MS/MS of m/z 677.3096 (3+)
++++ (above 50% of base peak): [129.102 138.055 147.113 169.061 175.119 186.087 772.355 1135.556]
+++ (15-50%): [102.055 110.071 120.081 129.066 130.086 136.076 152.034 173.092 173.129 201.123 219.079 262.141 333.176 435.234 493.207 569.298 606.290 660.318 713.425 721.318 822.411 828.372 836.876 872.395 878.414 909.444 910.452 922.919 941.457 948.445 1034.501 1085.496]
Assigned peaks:
- immonium E, 102.055
- immonium H, 110.071
- y1-H2O, 129.102
- y1-NH3, 130.086
- y1, 147.113
- b2-NH3, 169.061
- internal TA, 173.092
- internal SL-CO, 173.129
- b2, 186.087
- internal SL, 201.123
- y2, 262.141
- y3, 333.176
- y4, 493.207
- y5, 606.290
- y6, 721.318
- y13^2, 772.355
- y14^2, 836.876
- y15^2, 872.395
- y16^2, 922.919
- y8, 948.445
- y9, 1085.496
Call: GQTAESLEEHNLDIC(cam)ADK
ID confidence: very strong, 99%
Other candidates: n/a
Mods: carbamidomethylation on C15
Theoretical neutral mass: 2028.9058 Da
Mass error: +0.6 ppm
Intensity explained: 58%
Cleavages seen: 12 of 17
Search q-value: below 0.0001
From protein: NADPH oxidase 2 (Cybb, Q61093)
Protein positions: 230-247
Residues the ladder does not order: G1-Q2, S6-E9, N11-L12

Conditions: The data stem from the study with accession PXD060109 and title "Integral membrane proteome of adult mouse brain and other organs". The origin of the sample is Mus musculus. Sample details: genotype: wild type; material: lung; extract: integral membrane fraction (carbonate-extracted); time: adult. The protease used was trypsin.